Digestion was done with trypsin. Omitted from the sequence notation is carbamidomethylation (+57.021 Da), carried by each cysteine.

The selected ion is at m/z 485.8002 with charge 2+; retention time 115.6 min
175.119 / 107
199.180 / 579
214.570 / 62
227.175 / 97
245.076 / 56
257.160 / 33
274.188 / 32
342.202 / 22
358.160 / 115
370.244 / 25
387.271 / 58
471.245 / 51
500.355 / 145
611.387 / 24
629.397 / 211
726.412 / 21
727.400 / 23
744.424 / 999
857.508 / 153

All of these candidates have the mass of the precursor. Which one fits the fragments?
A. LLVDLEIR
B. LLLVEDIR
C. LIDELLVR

The answer is C. A count of matched b and y ions gives 4 for A, 4 for B and 10 for C.

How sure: 99%
Assigned peaks:
- 175.119: y1
- 199.180: a2
- 227.175: b2
- 245.076: int. DE
- 257.160: y2-NH3
- 274.188: y2
- 342.202: b3
- 358.160: int. IDE
- 370.244: y3-NH3
- 387.271: y3
- 471.245: b4
- 500.355: y4
- 611.387: y5-H2O
- 629.397: y5
- 726.412: y6-H2O
- 727.400: y6-NH3
- 744.424: y6
- 857.508: y7